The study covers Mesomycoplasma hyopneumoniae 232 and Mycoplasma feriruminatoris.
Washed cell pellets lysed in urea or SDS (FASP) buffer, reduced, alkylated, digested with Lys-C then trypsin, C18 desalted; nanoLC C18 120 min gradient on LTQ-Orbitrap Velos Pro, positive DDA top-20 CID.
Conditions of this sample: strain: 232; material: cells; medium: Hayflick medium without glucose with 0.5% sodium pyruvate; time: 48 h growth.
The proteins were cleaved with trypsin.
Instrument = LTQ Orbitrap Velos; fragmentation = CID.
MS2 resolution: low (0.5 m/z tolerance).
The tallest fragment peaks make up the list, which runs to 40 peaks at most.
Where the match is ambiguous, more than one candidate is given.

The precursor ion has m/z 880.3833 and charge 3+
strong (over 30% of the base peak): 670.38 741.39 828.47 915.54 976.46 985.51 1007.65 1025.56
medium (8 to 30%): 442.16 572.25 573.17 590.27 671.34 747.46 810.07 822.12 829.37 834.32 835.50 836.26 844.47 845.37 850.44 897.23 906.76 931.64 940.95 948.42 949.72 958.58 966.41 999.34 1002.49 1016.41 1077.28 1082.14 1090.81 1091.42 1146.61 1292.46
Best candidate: QAMQMPNM[+15.9949]ESQNSGSSSSAPAAAAAAK
Chance of being right: 85%
Precursor mass error: -5.3 ppm | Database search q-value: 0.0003 | Protein match: P146 adhesin like-protein, p97 paralog (p146, Q5ZZM3) | Observed mass: 2638.128 Da | Order not fixed by the main ion series: Q1-Q4, P6-M8, S10-Q11, N12-S13, G14-S15, P20-K27
Peak assignments: 442.16: b4-NH3 | 572.25: b5-H2O | 573.17: b5-NH3 | 590.27: b5 | 670.38: y8 | 671.34: y8 isotope | 741.39: y9 | 747.46: b13++ | 828.47: y10 | 829.37: y10 isotope | 915.54: y11 | 940.95: b18-H2O++ | 948.42: b8 | 976.46: b19-H2O++ or y21++ | 985.51: b19++ | 1002.49: y12 | 1025.56: y22++ | 1077.28: b9 | 1082.14: y23-H2O++ | 1091.42: y23++ | 1146.61: y14 | 1292.46: b11